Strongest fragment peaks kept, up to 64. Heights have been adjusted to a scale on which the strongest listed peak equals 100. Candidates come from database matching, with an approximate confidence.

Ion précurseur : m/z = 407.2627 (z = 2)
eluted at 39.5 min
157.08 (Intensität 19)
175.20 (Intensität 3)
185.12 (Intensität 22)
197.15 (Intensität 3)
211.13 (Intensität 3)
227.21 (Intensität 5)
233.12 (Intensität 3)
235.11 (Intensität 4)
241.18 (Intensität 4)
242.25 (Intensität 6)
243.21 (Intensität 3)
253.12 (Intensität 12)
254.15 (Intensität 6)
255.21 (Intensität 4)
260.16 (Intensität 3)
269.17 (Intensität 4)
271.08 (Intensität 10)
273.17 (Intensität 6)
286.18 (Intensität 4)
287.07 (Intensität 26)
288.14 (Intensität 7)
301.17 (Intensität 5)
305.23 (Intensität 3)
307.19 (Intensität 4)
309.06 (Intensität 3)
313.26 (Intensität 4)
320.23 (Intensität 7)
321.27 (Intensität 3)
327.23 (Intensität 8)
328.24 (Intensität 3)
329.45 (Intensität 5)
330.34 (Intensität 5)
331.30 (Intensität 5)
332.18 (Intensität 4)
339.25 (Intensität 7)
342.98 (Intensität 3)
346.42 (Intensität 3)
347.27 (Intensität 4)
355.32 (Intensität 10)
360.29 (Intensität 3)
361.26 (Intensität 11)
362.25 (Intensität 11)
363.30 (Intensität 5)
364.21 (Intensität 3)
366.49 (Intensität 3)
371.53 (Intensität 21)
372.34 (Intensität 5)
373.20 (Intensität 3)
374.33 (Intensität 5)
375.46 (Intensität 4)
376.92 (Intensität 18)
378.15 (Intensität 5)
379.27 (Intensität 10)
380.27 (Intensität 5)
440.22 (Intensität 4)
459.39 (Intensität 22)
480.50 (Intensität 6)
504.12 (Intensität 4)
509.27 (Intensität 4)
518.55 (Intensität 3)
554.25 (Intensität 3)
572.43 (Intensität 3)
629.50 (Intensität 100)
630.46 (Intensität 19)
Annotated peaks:
mz,ion
459.39,y(4)
572.43,y(5) +L
287.07,y(5)++
629.50,y(6) +G
185.12,b(2) +AL
355.32,b(4) +GL
157.08,a(2)
630.46,y(6) isotope
Peptide call: ALGLAQLK - 95%
Mods: none; Precursor mass error: -1.4 ppm; Matched intensity: 42%; Observed mass: 812.511 Da; Stretches of unproven order: A1-L2, A5-K8

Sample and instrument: Sample organism: Trypanosoma cruzi Dm28c. Sample conditions: strain: Dm28c; genotype: wild type. Proteolytic enzyme: trypsin. The instrument used was LTQ Orbitrap XL ETD. MS2 resolution: low (0.5 m/z tolerance).